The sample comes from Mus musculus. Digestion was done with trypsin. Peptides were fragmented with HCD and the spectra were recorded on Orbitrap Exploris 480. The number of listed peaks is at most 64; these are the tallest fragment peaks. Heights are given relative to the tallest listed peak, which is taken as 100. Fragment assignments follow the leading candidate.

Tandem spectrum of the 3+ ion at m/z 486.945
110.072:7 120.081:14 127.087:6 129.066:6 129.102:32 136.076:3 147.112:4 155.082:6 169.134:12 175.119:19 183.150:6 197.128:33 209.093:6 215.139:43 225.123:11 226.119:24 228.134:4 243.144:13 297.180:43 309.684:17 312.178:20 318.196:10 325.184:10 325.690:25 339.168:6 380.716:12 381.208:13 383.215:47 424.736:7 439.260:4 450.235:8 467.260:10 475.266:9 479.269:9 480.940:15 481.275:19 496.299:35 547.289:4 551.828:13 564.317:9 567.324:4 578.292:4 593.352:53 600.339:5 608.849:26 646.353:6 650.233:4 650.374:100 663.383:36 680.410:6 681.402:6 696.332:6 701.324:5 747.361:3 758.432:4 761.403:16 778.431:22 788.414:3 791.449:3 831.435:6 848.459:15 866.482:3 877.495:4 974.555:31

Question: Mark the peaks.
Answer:
175.119 → y1
312.178 → y2
383.215 → y3
496.299 → y4
593.352 → y5
297.180 → y5^2
650.374 → y6
325.690 → y6^2
778.431 → y7
877.495 → y8
974.555 → y9
551.828 → y10^2
608.849 → y11^2
479.269 → y4-NH3
761.403 → y7-NH3
381.208 → y7-NH3^2
600.339 → y11-NH3^2
225.123 → b2-H2O
339.168 → b3-H2O
467.260 → b4-H2O
564.317 → b5-H2O
663.383 → b6-H2O
791.449 → b7-H2O
848.459 → b8-H2O
424.736 → b8-H2O^2
215.139 → a2
480.940 → parent-H2O^3
127.087 → GP-CO internal
155.082 → GP internal
169.134 → PV-CO internal
197.128 → PV internal
228.134 → LN internal
243.144 → NK internal
110.072 → imm(H)
481.275 → parent-H2O^3 M+1

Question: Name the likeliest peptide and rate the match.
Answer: ELNKPVQGPLAHR, probability 99%

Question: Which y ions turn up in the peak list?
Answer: y1, y2, y3, y4, y5, y6, y7, y8, y9, y10 and y11.

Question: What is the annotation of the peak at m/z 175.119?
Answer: What appears at m/z 175.119 is y1, namely the last residue (R), charge 1+.

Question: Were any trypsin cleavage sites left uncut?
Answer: None present.

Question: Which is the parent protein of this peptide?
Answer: von Willebrand factor A domain-containing protein 5A (Vwa5a, Q99KC8), residues 594 to 606.